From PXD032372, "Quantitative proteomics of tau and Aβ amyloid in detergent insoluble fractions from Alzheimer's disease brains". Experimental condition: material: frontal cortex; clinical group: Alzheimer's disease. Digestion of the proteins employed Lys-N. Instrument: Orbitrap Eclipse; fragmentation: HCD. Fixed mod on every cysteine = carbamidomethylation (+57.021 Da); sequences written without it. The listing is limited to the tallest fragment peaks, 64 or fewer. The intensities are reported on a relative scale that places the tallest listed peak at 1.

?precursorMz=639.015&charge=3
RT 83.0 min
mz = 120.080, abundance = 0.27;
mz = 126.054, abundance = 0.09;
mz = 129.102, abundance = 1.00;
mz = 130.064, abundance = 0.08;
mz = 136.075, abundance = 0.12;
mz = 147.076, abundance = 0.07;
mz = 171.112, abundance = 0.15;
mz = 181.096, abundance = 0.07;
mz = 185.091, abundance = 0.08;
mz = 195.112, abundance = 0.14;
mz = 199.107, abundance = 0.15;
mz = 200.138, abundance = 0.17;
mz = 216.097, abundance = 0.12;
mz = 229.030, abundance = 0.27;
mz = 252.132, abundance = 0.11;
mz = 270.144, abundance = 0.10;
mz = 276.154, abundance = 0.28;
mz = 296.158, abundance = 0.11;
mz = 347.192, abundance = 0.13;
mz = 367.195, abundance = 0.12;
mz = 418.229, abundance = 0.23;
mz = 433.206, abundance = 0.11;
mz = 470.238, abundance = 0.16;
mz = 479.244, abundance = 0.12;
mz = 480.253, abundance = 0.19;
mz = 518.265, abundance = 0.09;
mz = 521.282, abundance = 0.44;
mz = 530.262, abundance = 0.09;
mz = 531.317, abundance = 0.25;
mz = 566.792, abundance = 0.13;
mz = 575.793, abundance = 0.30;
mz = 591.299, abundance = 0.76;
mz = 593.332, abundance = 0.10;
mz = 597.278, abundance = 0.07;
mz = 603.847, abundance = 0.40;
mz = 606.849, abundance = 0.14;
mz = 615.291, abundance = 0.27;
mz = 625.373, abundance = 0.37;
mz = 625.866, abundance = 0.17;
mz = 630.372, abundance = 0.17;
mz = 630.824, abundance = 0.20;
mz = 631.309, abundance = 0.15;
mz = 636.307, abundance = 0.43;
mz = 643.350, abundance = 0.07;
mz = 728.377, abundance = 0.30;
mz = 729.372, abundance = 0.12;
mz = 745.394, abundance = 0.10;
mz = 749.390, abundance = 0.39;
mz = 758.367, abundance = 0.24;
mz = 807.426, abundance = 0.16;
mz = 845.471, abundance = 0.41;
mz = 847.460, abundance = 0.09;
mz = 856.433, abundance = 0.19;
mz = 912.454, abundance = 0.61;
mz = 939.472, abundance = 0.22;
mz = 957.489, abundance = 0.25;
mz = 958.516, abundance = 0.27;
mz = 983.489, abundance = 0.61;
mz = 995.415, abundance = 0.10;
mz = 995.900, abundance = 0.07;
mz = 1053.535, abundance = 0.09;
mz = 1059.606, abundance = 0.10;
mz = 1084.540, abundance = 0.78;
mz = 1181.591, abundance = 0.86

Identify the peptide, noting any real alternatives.
KVEEEIQTLSQVLAAKE - confident, 99%

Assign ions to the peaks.
276.154 y2+, 347.192 y3+, 418.229 y4+, 470.238 b8-H2O++, 479.244 b8++, 531.317 y5+, 597.278 b5-H2O+, 615.291 b5+, 630.372 y6+, 728.377 b6+, 845.471 y8+, 856.433 b7+, 939.472 b8-H2O+, 957.489 b8+, 1053.535 b9-NH3+, 1059.606 y10+